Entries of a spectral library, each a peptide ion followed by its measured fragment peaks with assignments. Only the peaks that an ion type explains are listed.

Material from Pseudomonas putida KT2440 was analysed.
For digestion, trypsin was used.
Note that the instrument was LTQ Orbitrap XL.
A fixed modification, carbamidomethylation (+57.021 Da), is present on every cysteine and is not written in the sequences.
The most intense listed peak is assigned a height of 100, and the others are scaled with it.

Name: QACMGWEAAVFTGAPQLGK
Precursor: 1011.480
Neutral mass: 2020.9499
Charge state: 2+
mass      I(rel)    ion
=============================
542.330   100       y_5
918.502   47        y_9
1288.696  33        y_13
1088.617  29        y_11
1159.646  28        y_12
343.107   26        b_3-NH3
771.436   24        y_8
1002.977  23        precursor-NH3(2+)
531.167   21        b_5-NH3
360.134   20        b_3
1531.800  17        y_15
670.388   17        y_7
1002.475  16        precursor-H2O(2+)
1017.573  12        y_10
1474.790  11        y_14
317.220   9         y_3
Conf.: high